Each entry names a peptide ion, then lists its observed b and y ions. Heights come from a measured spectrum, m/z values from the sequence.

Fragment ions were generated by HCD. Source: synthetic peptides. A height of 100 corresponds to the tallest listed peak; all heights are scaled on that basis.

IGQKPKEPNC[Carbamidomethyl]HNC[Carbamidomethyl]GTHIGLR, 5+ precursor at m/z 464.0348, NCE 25
171.113 12 b2
175.119 4 y1
229.658 8 y4^2+
298.187 6 y5^2+
299.171 2 b3
345.224 44 y3
388.861 7 y10^3+
391.232 12 b7^2+
430.552 4 b11^3+
442.205 8 y11^3+
457.237 10 y8^2+
458.309 23 y4
468.566 5 b12^3+
480.219 6 y12^3+
512.570 61 y13^3+
514.259 22 y9^2+
574.600 5 b15^3+
582.788 10 y10^2+
598.283 6 y15^3+
620.286 13 b16^3+
630.633 100 y16^3+
662.804 4 y11^2+
673.332 24 y17^3+
768.351 9 y13^2+
832.873 5 y14^2+
861.396 3 b15^2+

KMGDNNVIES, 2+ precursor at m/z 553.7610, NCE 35
106.050 48 y1
235.092 25 y2
273.621 1 b5^2+
317.164 2 b3
330.642 27 b6^2+
348.177 7 y3
380.176 10 b7^2+
432.191 9 b4
436.718 1 b8^2+
546.234 11 b5
660.277 95 b6
759.345 100 b7
872.429 33 b8
1001.472 4 b9

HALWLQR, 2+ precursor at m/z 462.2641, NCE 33
175.119 38 y1
209.103 100 b2
303.178 6 y2
322.187 15 b3
416.262 9 y3
508.267 9 b4
602.341 43 y4
621.351 6 b5
715.425 99 y5
786.462 93 y6

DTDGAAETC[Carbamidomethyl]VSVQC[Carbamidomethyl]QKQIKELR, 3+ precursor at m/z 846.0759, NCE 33
175.119 33 y1
217.082 42 b2
288.203 50 y2
332.109 11 b3
389.130 36 b4
417.246 22 y3
460.167 33 b5
531.205 17 b6
545.341 33 y4
601.837 12 y9^2+
658.425 26 y5
660.247 5 b7
665.867 15 y10^2+
715.401 16 y11^2+
758.917 63 y12^2+
761.295 3 b8
786.483 31 y6
808.451 35 y13^2+
888.466 56 y14^2+
914.578 18 y7
938.990 100 y15^2+
1003.512 75 y16^2+
1039.030 83 y17^2+
1042.637 14 y8
1074.549 19 y18^2+
1103.059 27 y19^2+
1160.573 18 y20^2+
1202.667 32 y9
1330.726 26 y10
1429.794 6 y11
1516.826 7 y12

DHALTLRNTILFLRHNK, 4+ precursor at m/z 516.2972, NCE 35
127.050 1 b2^2+
147.113 48 y1
219.111 1 b4^2+
253.093 100 b2
261.156 11 y2
324.130 22 b3
326.177 3 b6^2+
334.204 2 y5^2+
398.215 4 y3
404.227 3 b7^2+
407.738 6 y6^2+
437.214 4 b4
461.249 4 b8^2+
464.280 7 y7^2+
471.281 2 y11^3+
508.976 2 y12^3+
542.658 5 y13^3+
554.316 10 y4
555.658 6 b14^3+
568.315 13 b10^2+
571.346 2 y9^2+
580.353 17 y14^3+
601.344 11 b15^3+
604.032 62 y15^3+
624.857 5 b11^2+
628.367 4 y10^2+
639.359 13 b16^3+
667.400 11 y5
813.484 7 y13^2+
814.468 14 y6
832.983 10 b14^2+
927.552 8 y7

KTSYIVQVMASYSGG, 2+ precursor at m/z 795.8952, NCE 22
133.061 3 y2
220.093 60 y3
383.156 41 y4
470.188 37 y5
480.245 9 b4
525.786 5 b9^2+
541.225 40 y6
561.305 13 b10^2+
593.329 61 b5
604.821 27 b11^2+
672.266 72 y7
686.352 13 b12^2+
692.398 74 b6
729.869 79 b13^2+
758.379 28 b14^2+
771.334 38 y8
820.456 46 b7
899.393 45 y9
919.525 100 b8
998.461 27 y10
1050.565 62 b9
1121.602 67 b10
1208.634 51 b11
1371.698 34 b12

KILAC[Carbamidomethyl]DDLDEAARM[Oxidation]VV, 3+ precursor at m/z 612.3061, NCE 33
118.086 47 y1
217.155 100 y2
242.186 7 b2
296.168 3 y5^2+
331.686 2 y6^2+
355.270 21 b3
364.190 2 y3
396.208 1 y7^2+
408.700 4 b7^2+
426.307 12 b4
465.242 2 b8^2+
520.291 8 y4
522.755 3 b9^2+
586.338 8 b5
591.328 38 y5
662.365 25 y6
701.365 6 b6
736.364 9 b13^2+
791.408 15 y7
809.882 19 b14^2+
816.392 45 b7
859.416 8 b15^2+
929.476 9 b8
1019.519 2 y9
1044.503 13 b9
1173.546 3 b10

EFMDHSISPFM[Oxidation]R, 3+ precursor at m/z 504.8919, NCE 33
175.119 27 y1
235.115 2 y3^2+
277.118 3 b2
283.641 85 y4^2+
322.154 13 y2
327.157 13 y5^2+
469.223 42 y3
495.745 15 y8^2+
553.258 8 y9^2+
566.276 100 y4
618.779 14 y10^2+
653.308 47 y5
692.313 4 y11^2+
747.277 4 b6
766.392 10 y6
853.424 13 y7

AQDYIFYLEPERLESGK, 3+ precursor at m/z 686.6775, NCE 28
147.113 3 y1
200.103 41 b2
204.134 3 y2
291.166 12 y3
315.130 27 b3
420.209 2 y4
458.248 8 y8^2+
478.193 8 b4
522.770 7 y9^2+
533.293 2 y5
579.312 11 y10^2+
591.277 3 b5
660.843 26 y11^2+
689.394 2 y6
734.378 77 y12^2+
738.346 1 b6
790.920 38 y13^2+
872.451 31 y14^2+
901.409 1 b7
915.489 32 y8
929.965 100 y15^2+
993.994 2 y16^2+
1044.532 14 y9
1157.616 10 y10
1320.679 6 y11
1467.748 4 y12

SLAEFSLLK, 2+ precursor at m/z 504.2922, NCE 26
147.113 2 y1
201.123 34 b2
260.197 2 y2
272.160 6 b3
373.281 1 y3
401.203 2 b4
404.234 2 y7^2+
460.313 4 y4
460.776 2 y8^2+
548.271 2 b5
607.381 14 y5
635.304 1 b6
736.424 19 y6
748.388 1 b7
807.461 100 y7
861.472 1 b8
920.545 1 y8

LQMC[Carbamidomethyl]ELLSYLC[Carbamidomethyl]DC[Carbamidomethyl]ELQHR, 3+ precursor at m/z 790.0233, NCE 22
175.119 2 y1
242.150 30 b2
373.190 4 b3
533.221 1 b4
697.303 2 y10^2+
740.819 9 y11^2+
797.361 9 y12^2+
853.903 7 y13^2+
918.424 9 y14^2+
998.440 29 y15^2+
1063.960 100 y16^2+
1127.989 2 y17^2+
1251.611 1 b10

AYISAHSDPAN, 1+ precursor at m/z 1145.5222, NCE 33
235.108 29 b2
301.151 19 y3
348.192 13 b3
416.178 14 y4
435.224 22 b4
640.269 46 y6
643.320 47 b6
730.352 36 b7
798.338 13 y8
845.379 100 b8
1013.469 29 b10

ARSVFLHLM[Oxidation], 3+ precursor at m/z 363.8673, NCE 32
166.053 18 y1
228.146 47 b2
279.137 36 y2
315.178 89 b3
414.246 100 b4
416.196 47 y3
529.280 33 y4
561.314 18 b5
674.398 13 b6
676.349 11 y5